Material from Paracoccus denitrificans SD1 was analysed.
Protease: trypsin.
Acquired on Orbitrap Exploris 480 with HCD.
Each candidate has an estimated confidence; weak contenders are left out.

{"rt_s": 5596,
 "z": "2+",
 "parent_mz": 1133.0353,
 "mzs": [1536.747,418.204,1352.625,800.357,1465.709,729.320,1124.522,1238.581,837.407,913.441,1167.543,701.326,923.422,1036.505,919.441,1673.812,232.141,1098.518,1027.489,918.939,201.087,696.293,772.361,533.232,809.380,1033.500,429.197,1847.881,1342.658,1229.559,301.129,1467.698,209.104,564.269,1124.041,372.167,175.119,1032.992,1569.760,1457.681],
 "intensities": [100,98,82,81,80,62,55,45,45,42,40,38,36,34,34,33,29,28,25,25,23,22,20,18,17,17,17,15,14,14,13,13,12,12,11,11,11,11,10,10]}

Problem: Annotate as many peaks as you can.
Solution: 175.119 = y1, 232.141 = y2, 418.204 = y4, 533.232 = y5, 696.293 = y6, 809.380 = y7, 923.422 = y8, 1036.505 = y9, 1167.543 = y10, 1238.581 = y11, 1352.625 = y12, 1465.709 = y13, 1536.747 = y14, 1673.812 = y15, 837.407 = y15^2, 918.939 = y16^2, 1032.992 = y18^2, 201.087 = b2, 429.197 = b4, 729.320 = b6, 800.357 = b7, 913.441 = b8, 1027.489 = b9, 1098.518 = b10, 1229.559 = b11, 1569.760 = b14, 701.326 = a6, 772.361 = a7, 1124.522 = precursor-NH3^2, 209.104 = int. HA, 301.129 = int. YH, 372.167 = int. YHA, 919.441 = y16^2 13C, 1033.500 = y18^2 13C

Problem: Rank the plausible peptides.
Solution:
* AELDYHALNAMLNLYDGEGR, very high, 99%

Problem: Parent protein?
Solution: Ribonucleoside-diphosphate reductase (Pden_4377, A1BA97), residues 8 to 27.